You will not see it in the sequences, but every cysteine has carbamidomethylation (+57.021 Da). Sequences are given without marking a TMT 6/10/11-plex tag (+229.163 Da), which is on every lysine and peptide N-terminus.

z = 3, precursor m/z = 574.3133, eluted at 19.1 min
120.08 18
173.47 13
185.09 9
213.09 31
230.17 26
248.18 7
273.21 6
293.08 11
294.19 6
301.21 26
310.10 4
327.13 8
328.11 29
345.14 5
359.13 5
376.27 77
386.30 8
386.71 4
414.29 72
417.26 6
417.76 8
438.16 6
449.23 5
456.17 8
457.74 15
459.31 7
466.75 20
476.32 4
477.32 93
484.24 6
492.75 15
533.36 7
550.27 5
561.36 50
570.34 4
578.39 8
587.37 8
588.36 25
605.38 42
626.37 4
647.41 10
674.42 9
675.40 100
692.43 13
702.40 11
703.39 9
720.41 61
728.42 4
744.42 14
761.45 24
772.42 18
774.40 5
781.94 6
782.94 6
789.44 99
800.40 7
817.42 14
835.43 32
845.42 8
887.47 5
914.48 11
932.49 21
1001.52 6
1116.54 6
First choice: AIFNNPDDQTK
Est. probability: 0.99
Modified residues: only the fixed ones
Formula: C70[13C]8H123N17[15N]2O24
Intensity explained: 83%
Cleavages seen: 10 of 10
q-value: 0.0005
Protein: NADH-cytochrome b5 reductase (CTHT_0060350, G0SF05)
Position in protein: 228-238
Protein's organism: Chaetomium thermophilum
Precursor neutral mass: 1719.918 Da
Order taken from the database: none
Marked peaks:
m/z 120.08: imm. F
m/z 185.09: internal PD-CO
m/z 213.09: internal PD
m/z 230.17: intact tag
m/z 273.21: a1
m/z 294.19: y3-H2O 2+
m/z 301.21: b1
m/z 327.13: internal NPD
m/z 328.11: internal PDD
m/z 345.14: internal DQT
m/z 376.27: y1
m/z 386.30: a2
m/z 414.29: b2
m/z 456.17: internal PDDQ
m/z 457.74: y6-H2O 2+
m/z 459.31: y2-H2O
m/z 466.75: y6 2+
m/z 477.32: y2
m/z 533.36: a3
m/z 561.36: b3
m/z 587.37: y3-H2O
m/z 588.36: y3-NH3
m/z 605.38: y3
m/z 647.41: a4
m/z 675.40: b4
m/z 702.40: y4-H2O
m/z 720.41: y4
m/z 761.45: a5
m/z 772.42: b5-NH3
m/z 789.44: b5
m/z 817.42: y5-H2O
m/z 835.43: y5
m/z 914.48: y6-H2O
m/z 932.49: y6
m/z 1001.52: b7
m/z 1116.54: b8

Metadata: The sample comes from Thermochaetoides thermophila. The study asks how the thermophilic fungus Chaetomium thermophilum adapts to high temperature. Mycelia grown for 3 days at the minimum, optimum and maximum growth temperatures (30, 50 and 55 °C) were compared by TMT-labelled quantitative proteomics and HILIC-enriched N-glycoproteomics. Recorded for this sample: strain: CGMCC 3.17990; material: mycelium; medium: CCM medium; time: 3 days growth; temperature: 30, 50 and 55 °C mixed in one TMT set; fraction: 16. The digesting enzyme was trypsin. Spectra from Q Exactive Plus, fragmentation method HCD.